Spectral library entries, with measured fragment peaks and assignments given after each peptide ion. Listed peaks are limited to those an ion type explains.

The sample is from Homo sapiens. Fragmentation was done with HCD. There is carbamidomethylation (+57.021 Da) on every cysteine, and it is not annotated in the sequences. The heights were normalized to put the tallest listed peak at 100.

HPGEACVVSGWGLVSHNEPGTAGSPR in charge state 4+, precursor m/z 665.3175
110.071=21.6% [immonium H]
133.042=7.4% [immonium C(cam)]
159.091=81.6% [immonium W]
175.117=5.7% [y1]
216.112=6.4% [int. GW-CO]
225.096=7.7% [int. SH]
235.117=51.0% [b2]
244.106=6.8% [int. GW]
255.144=8.2% [y2-NH3]
284.121=5.4% [int. PGE]
326.628=16.3% [b6^2]
362.689=7.1% [y8-H2O^2]
371.694=17.7% [y8^2]
376.161=7.4% [b7^2]
381.150=6.7% [int. HNE]
388.160=7.6% [int. SGWG]
416.224=36.0% [y4]
468.181=7.5% [int. SHNE]
487.258=24.0% [y5]
561.765=9.3% [y11^2]
605.281=18.7% [y12^2]
645.324=8.2% [y7]
652.247=68.0% [b6]
654.815=16.4% [y13^2]
711.360=6.5% [y14^2]
723.319=15.6% [a7]
724.371=7.5% [y8-H2O]
730.862=9.9% [y15-H2O^2]
731.354=5.5% [y15-NH3^2]
739.867=44.8% [y15^2]
742.379=83.5% [y8]
751.316=100.0% [b7]
824.398=6.0% [y16-NH3^2]
832.917=14.0% [y16^2]
850.385=22.0% [b8]
852.418=6.2% [y17-H2O^2]
853.410=5.5% [y9-H2O]
861.419=34.0% [y17^2]
871.426=8.0% [y9]
895.930=15.6% [y18-H2O^2]
896.424=22.6% [y18-NH3^2]
904.932=62.4% [y18^2]
985.468=35.9% [y10]
994.431=19.0% [b10]
1122.530=6.3% [y11]
1209.553=26.3% [y12]
P(correct): 0.99